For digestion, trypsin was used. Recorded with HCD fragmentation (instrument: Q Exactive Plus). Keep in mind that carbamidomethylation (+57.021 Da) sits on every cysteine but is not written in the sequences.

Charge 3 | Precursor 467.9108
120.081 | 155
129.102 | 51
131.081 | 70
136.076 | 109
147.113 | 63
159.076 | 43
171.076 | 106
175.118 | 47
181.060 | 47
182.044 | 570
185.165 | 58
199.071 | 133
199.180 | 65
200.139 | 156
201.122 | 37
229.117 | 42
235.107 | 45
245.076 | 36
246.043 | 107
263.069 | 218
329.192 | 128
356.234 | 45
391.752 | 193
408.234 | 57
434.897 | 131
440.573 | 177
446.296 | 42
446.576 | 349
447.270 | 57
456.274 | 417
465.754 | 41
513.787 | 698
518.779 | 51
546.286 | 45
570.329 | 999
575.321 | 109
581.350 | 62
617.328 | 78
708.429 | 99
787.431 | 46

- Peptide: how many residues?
  Number of residues: 12.

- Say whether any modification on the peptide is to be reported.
  Yes, modified as follows: oxidation on M2.

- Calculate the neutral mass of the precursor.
  1400.711 Da, obtained as 3 × (m/z − 1.00728).

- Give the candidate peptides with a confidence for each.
  DM[Oxidation]LDEALLRPGR (confident, 99%)

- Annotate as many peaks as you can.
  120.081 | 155 ?
129.102 | 51 ?
131.081 | 70 ?
136.076 | 109 ?
147.113 | 63 ?
159.076 | 43 ?
171.076 | 106 ?
175.118 | 47 y1
181.060 | 47 ?
182.044 | 570 ?
185.165 | 58 ?
199.071 | 133 b2-CH4SO
199.180 | 65 ?
200.139 | 156 ?
201.122 | 37 int. LD-CO
229.117 | 42 int. LD
235.107 | 45 ?
245.076 | 36 int. DE
246.043 | 107 ?
263.069 | 218 b2
329.192 | 128 y3
356.234 | 45 y6 2+
391.752 | 193 y7 2+
408.234 | 57 ?
434.897 | 131 ?
440.573 | 177 ?
446.296 | 42 ?
446.576 | 349 precursor-CH4SO 3+
447.270 | 57 y8-H2O 2+
456.274 | 417 y8 2+
465.754 | 41 ?
513.787 | 698 y9 2+
518.779 | 51 ?
546.286 | 45 ?
570.329 | 999 y10 2+
575.321 | 109 ?
581.350 | 62 y5-NH3
617.328 | 78 ?
708.429 | 99 ?
787.431 | 46 ?

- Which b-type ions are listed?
  b2.